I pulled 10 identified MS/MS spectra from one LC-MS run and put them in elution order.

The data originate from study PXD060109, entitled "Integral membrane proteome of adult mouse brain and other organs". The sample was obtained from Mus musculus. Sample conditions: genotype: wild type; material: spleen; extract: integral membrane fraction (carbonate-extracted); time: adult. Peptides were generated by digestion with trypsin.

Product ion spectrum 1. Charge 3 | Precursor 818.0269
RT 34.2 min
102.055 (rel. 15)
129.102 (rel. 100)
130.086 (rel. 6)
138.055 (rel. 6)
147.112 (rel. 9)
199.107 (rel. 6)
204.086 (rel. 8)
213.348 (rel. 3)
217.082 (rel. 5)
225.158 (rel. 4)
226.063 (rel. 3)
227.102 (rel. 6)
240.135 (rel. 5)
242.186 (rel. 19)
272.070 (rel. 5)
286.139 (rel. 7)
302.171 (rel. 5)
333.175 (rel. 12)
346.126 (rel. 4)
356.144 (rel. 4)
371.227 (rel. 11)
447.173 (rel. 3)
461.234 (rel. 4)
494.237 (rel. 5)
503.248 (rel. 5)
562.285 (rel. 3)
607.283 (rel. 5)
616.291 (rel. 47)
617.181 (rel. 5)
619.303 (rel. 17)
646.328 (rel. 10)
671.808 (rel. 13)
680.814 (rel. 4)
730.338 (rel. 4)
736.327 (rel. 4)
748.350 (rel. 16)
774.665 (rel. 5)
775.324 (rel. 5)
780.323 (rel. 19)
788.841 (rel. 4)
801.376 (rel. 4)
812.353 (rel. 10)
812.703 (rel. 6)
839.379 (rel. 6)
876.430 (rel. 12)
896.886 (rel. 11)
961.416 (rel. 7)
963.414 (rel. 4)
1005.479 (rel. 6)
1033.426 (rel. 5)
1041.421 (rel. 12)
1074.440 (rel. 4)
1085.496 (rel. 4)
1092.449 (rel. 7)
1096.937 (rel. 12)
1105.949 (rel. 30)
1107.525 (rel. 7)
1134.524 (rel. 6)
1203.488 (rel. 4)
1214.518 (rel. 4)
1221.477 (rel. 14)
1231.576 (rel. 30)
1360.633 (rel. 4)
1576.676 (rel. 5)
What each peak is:
147.11	y1 +K
333.18	y3 +GE
461.23	y4 +Q
562.29	y5 +T
619.30	y6 +G
748.35	y7 +E
876.43	y8 +K
1005.48	y9 +E
503.25	y9++
1134.52	y10 +E
1231.58	y11 +P
616.29	y11++
1360.63	y12 +E
680.81	y12++
1576.68	y14 +SE
788.84	y14++
839.38	y15++ +T
896.89	y16++ +D
961.42	y17++ +E
1041.42	y18++ +C(cam)
1105.95	y19++ +E
242.19	b2 +LK
371.23	b3 +E
775.32	b6 +C(cam)ED
963.41	b8 +TS
1092.45	b9 +E
1221.48	b10 +E
129.10	y1-H2O
130.09	y1-NH3
730.34	y7-H2O
494.24	y9-H2O++
607.28	y11-H2O++
671.81	y12-H2O++
736.33	y13-H2O++
780.32	y14-NH3++
1096.94	y19-H2O++
225.16	b2-NH3
1074.44	b9-H2O
1203.49	b10-H2O
812.35	parent-NH3+++
199.11	internal EP-CO
217.08	internal DT
227.10	internal EP
346.13	internal EDT
356.14	internal EEP
447.17	internal TSEE
102.06	E immonium
Best hit: LKEC(cam)EDTSEEPEEKEGTQGEK
Reliability: near certain
Alternative assignments: none close
Elemental formula: C98H158N26O45S | Error: -0.3 ppm | Explained intensity: 86% | Protein's organism: Mus musculus

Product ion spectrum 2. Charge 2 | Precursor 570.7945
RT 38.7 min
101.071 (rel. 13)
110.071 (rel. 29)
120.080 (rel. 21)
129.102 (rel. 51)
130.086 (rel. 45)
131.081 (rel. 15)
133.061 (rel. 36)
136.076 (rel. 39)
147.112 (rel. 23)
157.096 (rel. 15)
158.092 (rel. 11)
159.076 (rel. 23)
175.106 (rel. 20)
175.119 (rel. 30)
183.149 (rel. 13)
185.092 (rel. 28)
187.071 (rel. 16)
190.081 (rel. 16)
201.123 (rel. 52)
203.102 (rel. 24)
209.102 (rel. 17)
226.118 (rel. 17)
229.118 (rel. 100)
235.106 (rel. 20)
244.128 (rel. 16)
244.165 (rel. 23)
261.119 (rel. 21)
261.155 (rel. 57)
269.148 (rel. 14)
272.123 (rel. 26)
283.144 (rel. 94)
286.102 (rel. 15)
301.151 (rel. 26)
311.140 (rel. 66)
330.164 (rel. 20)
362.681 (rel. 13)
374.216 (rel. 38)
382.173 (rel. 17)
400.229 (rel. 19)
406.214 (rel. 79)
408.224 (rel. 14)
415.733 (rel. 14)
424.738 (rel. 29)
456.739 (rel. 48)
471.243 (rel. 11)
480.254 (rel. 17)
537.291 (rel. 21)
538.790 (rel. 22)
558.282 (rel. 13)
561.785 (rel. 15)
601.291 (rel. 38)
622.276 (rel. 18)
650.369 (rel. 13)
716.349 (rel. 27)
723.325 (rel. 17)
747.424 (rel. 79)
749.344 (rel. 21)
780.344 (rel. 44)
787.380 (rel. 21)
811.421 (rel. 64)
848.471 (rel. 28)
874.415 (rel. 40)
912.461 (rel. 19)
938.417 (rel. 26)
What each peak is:
175.12	y1 +R
601.29	y5
301.15	y5++
811.42	y7 +PL
406.21	y7++
912.46	y8 +T
456.74	y8++
229.12	b2 +VE
330.16	b3 +T
158.09	y1-NH3
400.23	y4-CH4SO
537.29	y5-CH4SO
269.15	y5-CH4SO++
650.37	y6-CH4SO
747.42	y7-CH4SO
374.22	y7-CH4SO++
848.47	y8-CH4SO
424.74	y8-CH4SO++
201.12	a2
561.79	parent-H2O++
110.07	H immonium
Best hit: VETPLHM(ox)AAR
Reliability: very likely
Alternative assignments: none close
Elemental formula: C48H81N15O15S | Error: -1.1 ppm | Explained intensity: 41% | Protein's organism: Mus musculus

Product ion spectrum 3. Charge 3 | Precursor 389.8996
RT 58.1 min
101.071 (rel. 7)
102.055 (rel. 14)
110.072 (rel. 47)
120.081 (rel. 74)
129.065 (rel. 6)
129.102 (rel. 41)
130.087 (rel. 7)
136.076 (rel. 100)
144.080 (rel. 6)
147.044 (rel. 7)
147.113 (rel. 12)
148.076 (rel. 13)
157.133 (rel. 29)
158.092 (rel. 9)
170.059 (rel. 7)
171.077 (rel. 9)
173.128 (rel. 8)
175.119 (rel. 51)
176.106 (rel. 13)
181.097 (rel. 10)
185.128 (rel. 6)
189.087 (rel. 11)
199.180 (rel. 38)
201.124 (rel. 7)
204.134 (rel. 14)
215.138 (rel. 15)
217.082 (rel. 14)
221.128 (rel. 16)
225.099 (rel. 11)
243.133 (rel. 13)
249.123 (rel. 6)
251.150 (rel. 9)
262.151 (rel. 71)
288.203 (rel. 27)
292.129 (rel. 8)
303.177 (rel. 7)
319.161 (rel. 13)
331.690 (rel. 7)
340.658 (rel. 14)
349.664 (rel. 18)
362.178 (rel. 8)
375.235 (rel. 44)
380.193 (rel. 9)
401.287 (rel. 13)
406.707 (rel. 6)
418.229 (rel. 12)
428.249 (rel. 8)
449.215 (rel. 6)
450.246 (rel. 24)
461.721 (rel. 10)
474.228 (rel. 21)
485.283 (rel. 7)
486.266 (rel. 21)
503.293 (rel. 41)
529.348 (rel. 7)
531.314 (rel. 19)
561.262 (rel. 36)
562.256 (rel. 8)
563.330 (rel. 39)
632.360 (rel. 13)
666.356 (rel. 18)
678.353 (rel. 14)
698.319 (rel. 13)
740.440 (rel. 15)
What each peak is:
175.12	y1 +R
288.20	y2 +I
401.29	y3 +L
529.35	y4 +Q
740.44	y6 +PN
185.13	b2 +AL
428.25	b4 +KD
158.09	y1-NH3
157.13	a2
101.07	Q immonium
Best hit: ALKDPNQLIR
Reliability: very likely
Alternative assignments: none close
Elemental formula: C51H90N16O15 | Error: -0.2 ppm | Explained intensity: 14% | Protein's organism: Mus musculus

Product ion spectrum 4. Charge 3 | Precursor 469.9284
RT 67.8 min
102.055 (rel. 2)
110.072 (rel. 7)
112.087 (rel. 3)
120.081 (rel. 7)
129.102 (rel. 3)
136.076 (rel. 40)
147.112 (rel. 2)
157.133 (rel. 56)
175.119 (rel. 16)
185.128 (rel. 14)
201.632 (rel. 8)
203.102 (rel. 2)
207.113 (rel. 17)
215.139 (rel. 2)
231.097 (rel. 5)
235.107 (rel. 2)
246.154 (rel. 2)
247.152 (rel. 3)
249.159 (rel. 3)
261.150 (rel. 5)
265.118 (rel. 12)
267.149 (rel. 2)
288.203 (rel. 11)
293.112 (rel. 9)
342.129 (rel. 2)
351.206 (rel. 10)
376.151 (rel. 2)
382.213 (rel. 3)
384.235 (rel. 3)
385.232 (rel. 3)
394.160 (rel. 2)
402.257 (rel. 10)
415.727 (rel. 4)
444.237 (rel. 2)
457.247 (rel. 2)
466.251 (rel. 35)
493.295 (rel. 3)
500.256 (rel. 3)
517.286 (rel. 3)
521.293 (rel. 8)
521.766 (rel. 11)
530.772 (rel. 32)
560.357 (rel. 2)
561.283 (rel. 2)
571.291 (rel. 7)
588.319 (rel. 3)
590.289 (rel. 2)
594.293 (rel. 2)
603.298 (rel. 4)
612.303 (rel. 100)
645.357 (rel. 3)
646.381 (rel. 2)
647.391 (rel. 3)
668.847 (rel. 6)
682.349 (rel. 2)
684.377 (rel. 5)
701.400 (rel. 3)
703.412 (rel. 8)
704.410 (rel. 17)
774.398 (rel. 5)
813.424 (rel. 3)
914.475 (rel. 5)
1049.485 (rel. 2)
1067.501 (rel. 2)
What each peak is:
175.12	y1 +R
288.20	y2 +L
645.36	y5 +EID
774.40	y6 +E
384.24	b3 +RLN
521.29	b4 +H
261.15	b4++
382.21	b6++ +LE
561.28	y9-NH3++
493.30	a4
102.06	E immonium
110.07	H immonium
112.09	R-NH3 immonium
Best hit: RLNHLEEIDLR
Reliability: very likely
Alternative assignments: none close
Elemental formula: C60H102N20O19 | Error: +0.3 ppm | Explained intensity: 13% | Protein's organism: Mus musculus
Likely interfering peptide: ALYETELADARR (3+), giving b2 185.13, y3 402.26, y4 517.29, y5 588.32, y6 701.40

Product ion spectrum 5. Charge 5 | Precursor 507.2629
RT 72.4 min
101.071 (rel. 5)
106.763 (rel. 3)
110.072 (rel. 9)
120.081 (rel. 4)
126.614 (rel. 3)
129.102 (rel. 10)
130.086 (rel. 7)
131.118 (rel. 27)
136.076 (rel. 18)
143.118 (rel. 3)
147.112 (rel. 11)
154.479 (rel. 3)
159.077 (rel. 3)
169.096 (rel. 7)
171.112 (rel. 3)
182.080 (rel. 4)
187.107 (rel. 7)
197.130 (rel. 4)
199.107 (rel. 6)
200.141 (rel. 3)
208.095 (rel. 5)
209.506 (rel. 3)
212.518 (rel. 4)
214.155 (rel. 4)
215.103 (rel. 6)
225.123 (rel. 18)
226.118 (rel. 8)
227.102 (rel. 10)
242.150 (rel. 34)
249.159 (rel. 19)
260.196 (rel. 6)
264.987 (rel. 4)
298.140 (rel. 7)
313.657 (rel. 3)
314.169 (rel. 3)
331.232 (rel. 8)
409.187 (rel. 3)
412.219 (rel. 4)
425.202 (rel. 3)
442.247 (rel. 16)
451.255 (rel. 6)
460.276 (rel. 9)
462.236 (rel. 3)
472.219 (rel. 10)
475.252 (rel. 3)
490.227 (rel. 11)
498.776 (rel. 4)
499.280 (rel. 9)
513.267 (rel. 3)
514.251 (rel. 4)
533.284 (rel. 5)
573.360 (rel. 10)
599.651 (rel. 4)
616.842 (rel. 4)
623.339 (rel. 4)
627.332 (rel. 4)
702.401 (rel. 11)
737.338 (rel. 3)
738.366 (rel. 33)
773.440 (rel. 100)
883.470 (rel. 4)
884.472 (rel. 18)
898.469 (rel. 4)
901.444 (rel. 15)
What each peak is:
147.11	y1 +K
331.23	y3 +LA
883.47	y8
498.78	y9++ +I
616.84	y11++ +VH
533.28	y14+++ +HID
898.47	y16++ +PT
215.10	b2 +VD
737.34	b7
129.10	y1-H2O
130.09	y1-NH3
187.11	a2
101.07	Q immonium
110.07	H immonium
Best hit: VDPEAPQPTHIDVHIHQESALAK
Reliability: very likely
Alternative assignments: none close
Elemental formula: C111H174N32O36 | Error: +0.5 ppm | Explained intensity: 15% | Protein's organism: Mus musculus
Likely interfering peptide: LQAEIEALK (2+), giving b2 242.15, y2 260.20, y4 460.28, y5 573.36, y6 702.40, y7 773.44

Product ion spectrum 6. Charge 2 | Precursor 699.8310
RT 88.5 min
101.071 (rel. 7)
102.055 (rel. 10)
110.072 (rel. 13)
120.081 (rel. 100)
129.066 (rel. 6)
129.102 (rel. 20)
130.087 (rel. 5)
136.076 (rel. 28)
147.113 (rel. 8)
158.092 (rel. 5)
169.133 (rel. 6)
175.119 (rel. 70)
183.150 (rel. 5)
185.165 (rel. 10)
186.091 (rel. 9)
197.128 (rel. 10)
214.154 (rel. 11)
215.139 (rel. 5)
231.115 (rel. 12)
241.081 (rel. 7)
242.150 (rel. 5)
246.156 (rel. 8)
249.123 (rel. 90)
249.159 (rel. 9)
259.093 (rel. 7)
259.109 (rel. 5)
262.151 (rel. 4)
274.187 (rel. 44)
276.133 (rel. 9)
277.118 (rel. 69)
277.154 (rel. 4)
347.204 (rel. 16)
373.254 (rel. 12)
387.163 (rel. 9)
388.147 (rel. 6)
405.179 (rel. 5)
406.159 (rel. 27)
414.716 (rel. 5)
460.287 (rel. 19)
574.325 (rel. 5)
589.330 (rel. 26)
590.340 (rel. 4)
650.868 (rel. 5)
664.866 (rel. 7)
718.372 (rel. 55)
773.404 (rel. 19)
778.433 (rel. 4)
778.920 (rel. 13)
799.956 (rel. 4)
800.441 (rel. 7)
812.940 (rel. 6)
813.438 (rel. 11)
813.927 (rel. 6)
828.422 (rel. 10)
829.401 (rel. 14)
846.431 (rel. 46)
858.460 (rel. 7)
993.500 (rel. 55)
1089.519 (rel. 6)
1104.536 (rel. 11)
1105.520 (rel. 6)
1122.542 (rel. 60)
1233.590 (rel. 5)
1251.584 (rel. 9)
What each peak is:
175.12	y1 +R
246.16	y2 +A
347.20	y3 +T
460.29	y4 +L
589.33	y5 +E
718.37	y6 +E
846.43	y7 +Q
993.50	y8 +F
1122.54	y9 +E
1251.58	y10 +E
277.12	b2 +FE
406.16	b3 +E
158.09	y1-NH3
828.42	y7-H2O
829.40	y7-NH3
414.72	y7-H2O++
1104.54	y9-H2O
1105.52	y9-NH3
259.11	b2-H2O
388.15	b3-H2O
249.12	a2
197.13	internal LT-H2O
215.14	internal LT
241.08	internal EE-H2O
259.09	internal EE
276.13	internal FQ
405.18	internal EFQ
101.07	Q immonium
102.06	E immonium
120.08	F immonium
Best hit: FEEFQEELTAR
Reliability: near certain
Alternative assignments: none close
Elemental formula: C62H91N15O22 | Error: +0.8 ppm | Explained intensity: 70% | Protein's organism: Mus musculus

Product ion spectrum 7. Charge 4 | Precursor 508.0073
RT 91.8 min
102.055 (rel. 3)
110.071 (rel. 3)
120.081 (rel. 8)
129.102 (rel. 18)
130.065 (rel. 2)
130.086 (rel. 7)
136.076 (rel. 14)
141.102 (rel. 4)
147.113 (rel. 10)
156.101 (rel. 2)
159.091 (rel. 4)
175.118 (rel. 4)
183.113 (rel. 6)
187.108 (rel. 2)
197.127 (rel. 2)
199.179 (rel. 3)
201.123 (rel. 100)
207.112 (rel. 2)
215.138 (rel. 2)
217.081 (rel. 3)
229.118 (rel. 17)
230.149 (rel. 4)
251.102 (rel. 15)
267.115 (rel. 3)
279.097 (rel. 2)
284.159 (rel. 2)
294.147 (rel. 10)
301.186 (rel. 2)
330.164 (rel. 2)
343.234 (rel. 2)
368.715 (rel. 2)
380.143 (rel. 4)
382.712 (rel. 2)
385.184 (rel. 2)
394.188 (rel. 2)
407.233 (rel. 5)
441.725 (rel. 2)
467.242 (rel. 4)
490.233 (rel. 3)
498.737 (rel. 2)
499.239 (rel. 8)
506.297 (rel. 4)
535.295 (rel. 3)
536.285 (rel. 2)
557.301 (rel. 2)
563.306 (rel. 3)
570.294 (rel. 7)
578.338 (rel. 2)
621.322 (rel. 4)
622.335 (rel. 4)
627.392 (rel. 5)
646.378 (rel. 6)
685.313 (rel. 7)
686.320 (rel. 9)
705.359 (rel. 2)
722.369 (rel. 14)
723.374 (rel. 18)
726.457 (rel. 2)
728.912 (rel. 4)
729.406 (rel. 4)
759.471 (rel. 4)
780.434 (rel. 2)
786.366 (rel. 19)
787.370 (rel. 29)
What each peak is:
147.11	y1 +K
301.19	y3 +PG
627.39	y6 +GRL
726.46	y7 +V
536.29	y10++ +DET
728.91	y14++
535.30	y15+++ +F
279.10	b2 +DY
129.10	y1-H2O
130.09	y1-NH3
187.11	y2-NH3
284.16	y3-NH3
251.10	a2
102.06	E immonium
120.08	F immonium
136.08	Y immonium
Best hit: DYM(ox)FSGLKDETVGRLPGK
Reliability: very likely
Alternative assignments: none close
Elemental formula: C89H141N23O29S | Error: +0.7 ppm | Explained intensity: 22% | Protein's organism: Mus musculus

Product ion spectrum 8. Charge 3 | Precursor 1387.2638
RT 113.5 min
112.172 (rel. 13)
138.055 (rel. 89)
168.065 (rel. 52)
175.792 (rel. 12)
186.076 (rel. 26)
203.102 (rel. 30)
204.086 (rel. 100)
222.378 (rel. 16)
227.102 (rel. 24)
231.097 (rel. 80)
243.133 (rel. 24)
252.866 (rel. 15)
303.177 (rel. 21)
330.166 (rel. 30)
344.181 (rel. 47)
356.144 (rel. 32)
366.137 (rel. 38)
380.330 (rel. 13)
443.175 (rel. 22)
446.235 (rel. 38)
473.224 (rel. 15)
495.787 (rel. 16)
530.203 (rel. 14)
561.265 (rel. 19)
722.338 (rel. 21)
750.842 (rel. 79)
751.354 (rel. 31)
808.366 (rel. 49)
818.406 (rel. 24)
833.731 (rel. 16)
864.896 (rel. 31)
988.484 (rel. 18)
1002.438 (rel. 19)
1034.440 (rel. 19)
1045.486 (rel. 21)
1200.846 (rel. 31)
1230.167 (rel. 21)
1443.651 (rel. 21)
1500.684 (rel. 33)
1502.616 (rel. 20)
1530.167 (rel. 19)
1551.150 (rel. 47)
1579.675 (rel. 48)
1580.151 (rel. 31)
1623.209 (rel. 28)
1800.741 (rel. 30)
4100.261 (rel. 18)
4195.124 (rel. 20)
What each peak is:
303.18	y2 +QR
561.27	y4 +EE
818.41	y6 +KE
1443.65	y13
722.34	y13++
1500.68	y14 +G
750.84	y14++
808.37	y15++ +D
864.90	y16++ +I
1045.49	y19++ +DFV
1502.62	y27++
1551.15	y28++ +P
1579.68	y29++ +G
1623.21	y30++ +S
1800.74	y33++ +PEE
231.10	b2 +TE
344.18	b3 +L
473.22	b4 +E
1002.44	b9
203.10	a2
227.10	internal PE
243.13	internal EL
330.17	internal LES
356.14	internal PEE
443.18	internal ESPE
Best hit: TELESPEESGPPEDEEDAEDFVIDGGPEEAAAKEEEQR
Reliability: very likely
Alternative assignments: none close
Elemental formula: C172H259N43O77 | Error: +0.5 ppm | Explained intensity: 55% | Protein's organism: Mus musculus

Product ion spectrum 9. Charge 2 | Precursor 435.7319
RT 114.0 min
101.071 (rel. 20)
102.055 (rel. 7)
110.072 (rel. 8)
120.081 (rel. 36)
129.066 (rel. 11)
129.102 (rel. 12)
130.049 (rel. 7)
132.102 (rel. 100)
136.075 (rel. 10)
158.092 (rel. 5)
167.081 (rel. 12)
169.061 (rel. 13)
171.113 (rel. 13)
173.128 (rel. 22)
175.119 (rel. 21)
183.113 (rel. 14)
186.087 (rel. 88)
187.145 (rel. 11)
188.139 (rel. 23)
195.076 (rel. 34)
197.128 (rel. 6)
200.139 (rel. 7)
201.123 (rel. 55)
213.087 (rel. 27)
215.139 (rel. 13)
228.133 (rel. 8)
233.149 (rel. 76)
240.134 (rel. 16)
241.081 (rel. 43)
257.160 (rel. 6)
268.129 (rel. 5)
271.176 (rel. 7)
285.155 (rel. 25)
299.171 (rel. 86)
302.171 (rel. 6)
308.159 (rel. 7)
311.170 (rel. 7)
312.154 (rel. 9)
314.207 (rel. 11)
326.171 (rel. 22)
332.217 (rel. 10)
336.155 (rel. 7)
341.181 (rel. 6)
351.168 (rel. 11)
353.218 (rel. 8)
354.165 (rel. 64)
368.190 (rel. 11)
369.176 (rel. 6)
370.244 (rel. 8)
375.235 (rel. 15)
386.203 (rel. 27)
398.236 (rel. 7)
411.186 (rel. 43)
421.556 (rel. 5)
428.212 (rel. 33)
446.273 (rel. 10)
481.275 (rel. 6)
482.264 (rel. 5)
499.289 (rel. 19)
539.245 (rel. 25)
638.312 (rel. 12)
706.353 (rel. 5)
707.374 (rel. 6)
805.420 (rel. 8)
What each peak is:
132.10	y1 +L
233.15	y2 +T
332.22	y3 +V
241.08	b2 +(pyro)-QE
354.17	b3 +L
411.19	b4 +G
539.25	b5 +Q
638.31	b6 +V
215.14	y2-H2O
314.21	y3-H2O
499.29	y5-H2O
336.16	b3-H2O
213.09	a2
326.17	a3
285.16	internal GQV
299.17	internal LGQ
386.20	internal GQVT
398.24	internal LGQV
428.21	internal ELGQ
101.07	Q immonium
102.06	E immonium
Best hit: (pyro)-QELGQVTL
Reliability: near certain
Alternative assignments: none close
Elemental formula: C38H63N9O14 | Error: -0.2 ppm | Explained intensity: 54% | Protein's organism: Mus musculus

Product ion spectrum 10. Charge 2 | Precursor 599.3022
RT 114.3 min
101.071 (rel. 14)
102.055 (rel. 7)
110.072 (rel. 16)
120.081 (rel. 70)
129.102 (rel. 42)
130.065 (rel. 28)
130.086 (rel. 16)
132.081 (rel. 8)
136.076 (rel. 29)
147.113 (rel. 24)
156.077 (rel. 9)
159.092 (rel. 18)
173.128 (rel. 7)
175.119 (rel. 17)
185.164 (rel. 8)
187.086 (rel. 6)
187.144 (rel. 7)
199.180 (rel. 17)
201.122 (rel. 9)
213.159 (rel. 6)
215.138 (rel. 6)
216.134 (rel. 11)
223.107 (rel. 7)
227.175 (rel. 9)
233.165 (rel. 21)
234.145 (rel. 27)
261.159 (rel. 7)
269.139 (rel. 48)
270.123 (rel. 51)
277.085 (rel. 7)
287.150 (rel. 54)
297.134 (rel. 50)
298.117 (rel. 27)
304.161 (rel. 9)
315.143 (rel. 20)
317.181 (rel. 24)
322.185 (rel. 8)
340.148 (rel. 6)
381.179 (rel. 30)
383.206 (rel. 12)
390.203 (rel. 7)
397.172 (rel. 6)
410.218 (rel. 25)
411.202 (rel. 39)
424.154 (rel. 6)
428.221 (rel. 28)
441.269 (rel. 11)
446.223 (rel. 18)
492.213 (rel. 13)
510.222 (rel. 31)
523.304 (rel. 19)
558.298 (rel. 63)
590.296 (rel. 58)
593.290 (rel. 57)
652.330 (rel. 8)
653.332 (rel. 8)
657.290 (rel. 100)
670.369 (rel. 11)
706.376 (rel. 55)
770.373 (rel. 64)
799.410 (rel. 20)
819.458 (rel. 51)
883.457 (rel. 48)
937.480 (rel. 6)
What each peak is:
147.11	y1 +K
234.15	y2 +S
381.18	y3 +M(ox)
510.22	y4 +E
657.29	y5 +F
770.37	y6 +L
883.46	y7 +L
315.14	b2 +QW
129.10	y1-H2O
130.09	y1-NH3
216.13	y2-H2O
317.18	y3-CH4SO
446.22	y4-CH4SO
492.21	y4-H2O
593.29	y5-CH4SO
706.38	y6-CH4SO
819.46	y7-CH4SO
297.13	b2-H2O
298.12	b2-NH3
410.22	b3-H2O
411.20	b3-NH3
523.30	b4-H2O
670.37	b5-H2O
799.41	b6-H2O
101.07	a1
287.15	a2
590.30	parent-H2O++
199.18	internal LL-CO
227.18	internal LL
233.17	internal LF-CO
261.16	internal LF
277.09	internal EM(ox)
390.20	internal LFE
424.15	internal FEM(ox)
102.06	E immonium
120.08	F immonium
159.09	W immonium
Best hit: QWLLFEM(ox)SK
Reliability: near certain
Alternative assignments: none close
Elemental formula: C56H84N12O15S | Error: -0.1 ppm | Explained intensity: 72% | Protein's organism: Mus musculus